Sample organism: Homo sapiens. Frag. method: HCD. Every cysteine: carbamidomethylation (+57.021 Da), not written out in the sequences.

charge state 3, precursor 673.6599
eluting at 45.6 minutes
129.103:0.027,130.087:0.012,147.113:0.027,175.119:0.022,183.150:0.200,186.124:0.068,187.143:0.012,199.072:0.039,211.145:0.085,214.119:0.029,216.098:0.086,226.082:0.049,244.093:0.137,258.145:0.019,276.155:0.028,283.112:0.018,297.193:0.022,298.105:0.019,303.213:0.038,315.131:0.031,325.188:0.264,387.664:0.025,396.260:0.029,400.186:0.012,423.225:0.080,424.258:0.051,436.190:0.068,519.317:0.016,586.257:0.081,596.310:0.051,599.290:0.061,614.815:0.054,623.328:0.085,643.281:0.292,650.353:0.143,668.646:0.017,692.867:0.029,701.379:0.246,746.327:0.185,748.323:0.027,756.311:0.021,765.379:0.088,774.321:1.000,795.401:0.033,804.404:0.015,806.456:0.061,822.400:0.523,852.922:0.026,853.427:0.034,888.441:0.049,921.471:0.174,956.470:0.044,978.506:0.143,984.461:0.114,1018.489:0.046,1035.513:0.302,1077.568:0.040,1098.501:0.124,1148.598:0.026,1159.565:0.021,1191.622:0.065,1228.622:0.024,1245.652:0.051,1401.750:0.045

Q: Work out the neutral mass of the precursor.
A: Take the m/z, subtract 1.00728, multiply what remains by 3, and you get 2017.958 Da.

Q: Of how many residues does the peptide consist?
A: A total of 19 residues.

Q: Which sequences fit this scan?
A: RNEADGMPINVGDGGLFEK
Probability correct: 0.99

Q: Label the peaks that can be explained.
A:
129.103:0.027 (y1-H2O),130.087:0.012 (y1-NH3),147.113:0.027 (y1),175.119:0.022 (unassigned),183.150:0.200 (int(PI-CO)),186.124:0.068 (int(NV-CO)),187.143:0.012 (unassigned),199.072:0.039 (unassigned),211.145:0.085 (int(PI)),214.119:0.029 (int(NV)),216.098:0.086 (int(NE-CO)),226.082:0.049 (int(NE-H2O)),244.093:0.137 (int(NE)),258.145:0.019 (y2-H2O),276.155:0.028 (y2),283.112:0.018 (unassigned),297.193:0.022 (unassigned),298.105:0.019 (unassigned),303.213:0.038 (unassigned),315.131:0.031 (int(NEA)),325.188:0.264 (int(PIN)),387.664:0.025 (b7(2+)),396.260:0.029 (unassigned),400.186:0.012 (unassigned),423.225:0.080 (y3),424.258:0.051 (int(PINV)),436.190:0.068 (b8(2+)),519.317:0.016 (unassigned),586.257:0.081 (b5),596.310:0.051 (unassigned),599.290:0.061 (b11(2+)),614.815:0.054 (y12-NH3(2+)),623.328:0.085 (y12(2+)),643.281:0.292 (b6),650.353:0.143 (y6),668.646:0.017 (unassigned),692.867:0.029 (unassigned),701.379:0.246 (unassigned),746.327:0.185 (a7),748.323:0.027 (unassigned),756.311:0.021 (b7-H2O),765.379:0.088 (y7),774.321:1.000 (b7),795.401:0.033 (unassigned),804.404:0.015 (unassigned),806.456:0.061 (unassigned),822.400:0.523 (y8),852.922:0.026 (unassigned),853.427:0.034 (unassigned),888.441:0.049 (unassigned),921.471:0.174 (y9),956.470:0.044 (a9),978.506:0.143 (unassigned),984.461:0.114 (b9),1018.489:0.046 (y10-NH3),1035.513:0.302 (y10),1077.568:0.040 (unassigned),1098.501:0.124 (b10),1148.598:0.026 (y11),1159.565:0.021 (unassigned),1191.622:0.065 (unassigned),1228.622:0.024 (y12-NH3),1245.652:0.051 (y12),1401.750:0.045 (unassigned)

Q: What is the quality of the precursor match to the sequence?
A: The deviation from the calculated m/z of 673.6582 is +2.5 ppm.

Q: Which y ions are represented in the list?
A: y1, y2, y3, y6, y7, y8, y9, y10, y11 and y12.